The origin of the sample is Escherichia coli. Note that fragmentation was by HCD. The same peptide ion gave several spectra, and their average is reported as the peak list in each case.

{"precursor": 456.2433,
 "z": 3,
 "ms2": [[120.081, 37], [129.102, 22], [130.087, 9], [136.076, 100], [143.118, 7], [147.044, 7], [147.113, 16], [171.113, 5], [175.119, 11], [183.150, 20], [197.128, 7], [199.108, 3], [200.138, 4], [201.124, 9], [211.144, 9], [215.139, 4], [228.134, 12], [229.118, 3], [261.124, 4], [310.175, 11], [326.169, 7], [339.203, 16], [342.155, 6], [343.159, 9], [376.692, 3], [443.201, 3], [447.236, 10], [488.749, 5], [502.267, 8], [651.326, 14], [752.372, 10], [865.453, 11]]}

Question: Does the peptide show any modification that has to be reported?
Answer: The answer is no.

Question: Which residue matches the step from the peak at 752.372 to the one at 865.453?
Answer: The observed gap, 113.081, agrees with the residue mass of leucine or isoleucine (L/I), 113.084.

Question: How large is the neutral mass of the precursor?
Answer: Evaluating 3 × (m/z − 1.00728) gives 1365.708 Da.

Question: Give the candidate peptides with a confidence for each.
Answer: {"YPLQLTGFHYK": "99%"}

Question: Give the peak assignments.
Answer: 136.076: Imm-Y, 120.081: Imm-F, 129.102: y1-H2O, 183.150: int PL-CO, 339.203: int PLQ, 147.113: y1, 651.326: y5, 310.175: y2, 865.453: y7, 752.372: y6, 447.236: y3, 211.144: int PL, 130.087: y1-NH3, 502.267: b4, 197.128: int LT-H2O, 326.169: y5 2+, 342.155: int GFH, 488.749: y8-NH3 2+, 215.139: int LT, 261.124: b2, 443.201: int TGFH, 376.692: y6 2+

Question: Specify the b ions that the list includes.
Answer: b2 and b4.

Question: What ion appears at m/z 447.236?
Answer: m/z 447.236 corresponds to y3, i.e. the last 3 residues (HYK), charge 1+.

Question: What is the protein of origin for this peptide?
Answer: Probable dimethyl sulfoxide reductase chain YnfF (ynfF, P77783), residues 684 to 694; the same sequence is also encoded elsewhere (other genes: 1).